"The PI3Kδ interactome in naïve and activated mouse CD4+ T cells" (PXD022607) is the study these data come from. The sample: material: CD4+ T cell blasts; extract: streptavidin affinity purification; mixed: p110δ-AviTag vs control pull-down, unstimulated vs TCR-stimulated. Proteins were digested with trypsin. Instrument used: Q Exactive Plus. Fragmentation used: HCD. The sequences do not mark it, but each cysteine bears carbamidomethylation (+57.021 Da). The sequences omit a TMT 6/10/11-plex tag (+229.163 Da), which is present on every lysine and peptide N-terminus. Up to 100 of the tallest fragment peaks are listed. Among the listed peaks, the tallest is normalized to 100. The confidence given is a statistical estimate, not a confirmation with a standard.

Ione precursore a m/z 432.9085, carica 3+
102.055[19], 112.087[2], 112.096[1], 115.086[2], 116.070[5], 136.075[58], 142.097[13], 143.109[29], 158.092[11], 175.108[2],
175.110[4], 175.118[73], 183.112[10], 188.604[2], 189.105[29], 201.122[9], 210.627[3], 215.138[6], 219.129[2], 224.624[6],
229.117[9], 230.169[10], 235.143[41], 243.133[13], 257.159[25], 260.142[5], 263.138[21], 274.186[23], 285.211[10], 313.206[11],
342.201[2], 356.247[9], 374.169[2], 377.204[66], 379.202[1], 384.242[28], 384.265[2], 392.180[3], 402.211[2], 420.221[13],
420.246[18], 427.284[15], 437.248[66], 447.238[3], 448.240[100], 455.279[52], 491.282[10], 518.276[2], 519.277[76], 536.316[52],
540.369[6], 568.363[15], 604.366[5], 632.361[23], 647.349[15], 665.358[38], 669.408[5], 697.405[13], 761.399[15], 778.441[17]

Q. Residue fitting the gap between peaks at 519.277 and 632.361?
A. The distance between the peaks is 113.084, which fits the residue mass of leucine or isoleucine (L/I), 113.084.

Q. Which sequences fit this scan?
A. M(+15.99)AALEVYVR
ID confidence: 0.99

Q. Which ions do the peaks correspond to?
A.
ion	m/z
y1 +R	175.12
y2 +V	274.19
y3 +Y	437.25
y3²⁺	219.13
y4 +V	536.32
y5 +E	665.36
y6 +L	778.44
b1 +M(+15.99)	377.20
b2 +A	448.24
b3 +A	519.28
b4 +L	632.36
b5 +E	761.40
y1-NH3	158.09
y2-NH3	257.16
y3-NH3	420.22
y5-H2O	647.35
b2-CH4SO	384.24
b3-CH4SO	455.28
b4-CH4SO	568.36
b5-CH4SO	697.41
a2	420.25
a3	491.28
a4	604.37
internal EV-CO	201.12
internal LE-CO	215.14
internal EV	229.12
internal VY-CO	235.14
internal LE	243.13
internal VY	263.14
internal LEV	342.20
internal EVY-H2O	374.17
internal EVY	392.18
imm(E)	102.06
imm(R-NH3)	112.09
imm(Y)	136.08
intact tag	230.17